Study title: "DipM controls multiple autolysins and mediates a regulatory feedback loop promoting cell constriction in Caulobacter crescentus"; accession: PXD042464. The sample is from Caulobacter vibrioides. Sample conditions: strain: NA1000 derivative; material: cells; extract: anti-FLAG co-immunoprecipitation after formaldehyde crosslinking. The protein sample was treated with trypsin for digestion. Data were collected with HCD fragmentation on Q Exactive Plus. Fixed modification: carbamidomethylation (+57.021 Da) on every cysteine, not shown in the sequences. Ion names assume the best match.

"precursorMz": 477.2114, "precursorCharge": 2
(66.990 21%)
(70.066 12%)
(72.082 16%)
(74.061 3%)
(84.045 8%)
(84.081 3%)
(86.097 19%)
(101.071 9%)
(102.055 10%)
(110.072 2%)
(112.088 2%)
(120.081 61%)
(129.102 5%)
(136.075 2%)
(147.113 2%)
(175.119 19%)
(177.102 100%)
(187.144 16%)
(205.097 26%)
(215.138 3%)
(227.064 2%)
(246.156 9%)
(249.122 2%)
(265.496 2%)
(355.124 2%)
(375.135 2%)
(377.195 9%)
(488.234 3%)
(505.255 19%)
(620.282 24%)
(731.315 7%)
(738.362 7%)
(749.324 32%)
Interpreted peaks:
  175.119 y1
  246.156 y2
  377.195 y3
  505.255 y4
  620.282 y5
  749.324 y6
  205.097 b2
  731.315 y6-H2O
  177.102 a2
  375.135 internal-DQM
  84.045 Imm-E-H2O
  101.071 Imm-Q
  102.055 Imm-E
  112.088 Imm-R-NH3
  120.081 Imm-F
Top hit: GFEDQMAR (0.99)
Elemental formula: C39H60N12O14S
Monoisotopic mass: 952.4073 Da
Precursor mass error: +1.0 ppm
Matched intensity: 73%
Cleavages seen: 6 of 7
Precursor neutral mass: 952.408 Da
Specificity: one end was not made by the enzyme
Order not shown by the fragments: G1-F2